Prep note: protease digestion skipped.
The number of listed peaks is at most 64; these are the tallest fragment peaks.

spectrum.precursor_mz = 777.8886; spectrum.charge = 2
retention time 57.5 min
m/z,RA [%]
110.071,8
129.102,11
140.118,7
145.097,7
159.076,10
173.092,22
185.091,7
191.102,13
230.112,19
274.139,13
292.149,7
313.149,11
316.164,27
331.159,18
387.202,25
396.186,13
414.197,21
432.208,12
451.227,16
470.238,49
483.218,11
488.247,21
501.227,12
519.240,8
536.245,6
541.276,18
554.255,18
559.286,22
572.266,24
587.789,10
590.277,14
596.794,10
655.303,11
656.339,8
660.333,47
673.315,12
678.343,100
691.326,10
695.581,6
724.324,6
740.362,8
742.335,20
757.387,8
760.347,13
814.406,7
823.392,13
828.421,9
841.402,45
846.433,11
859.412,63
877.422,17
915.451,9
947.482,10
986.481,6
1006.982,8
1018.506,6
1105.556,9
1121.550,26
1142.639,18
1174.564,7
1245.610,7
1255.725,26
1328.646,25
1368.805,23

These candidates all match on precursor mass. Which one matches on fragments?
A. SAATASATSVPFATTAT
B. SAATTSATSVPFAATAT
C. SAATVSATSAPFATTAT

SAATTSATSVPFAATAT, choice B.

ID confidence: near certain, 99%
Ions assigned: {"159.08": "b(2)", "173.09": "y(2)-H2O", "191.10": "y(2)", "230.11": "b(3)", "274.14": "y(3)-H2O", "292.15": "y(3)", "313.15": "b(4)-H2O", "316.16": "int(PFA)", "331.16": "b(4)", "387.20": "int(PFAA)", "414.20": "b(5)-H2O", "432.21": "b(5)", "488.25": "int(PFAAT)", "501.23": "b(6)-H2O", "519.24": "b(6)", "559.29": "int(PFAATA)", "572.27": "b(7)-H2O", "590.28": "b(7)", "660.33": "y(7)-H2O", "673.32": "b(8)-H2O", "678.34": "y(7)", "691.33": "b(8)", "760.35": "b(9)-H2O", "846.43": "y(9)-H2O", "859.41": "b(10)-H2O", "877.42": "b(10)", "947.48": "y(10)-H2O", "1105.56": "y(12)-H2O", "1121.55": "b(12)", "1174.56": "b(13)-H2O", "1245.61": "b(14)-H2O"}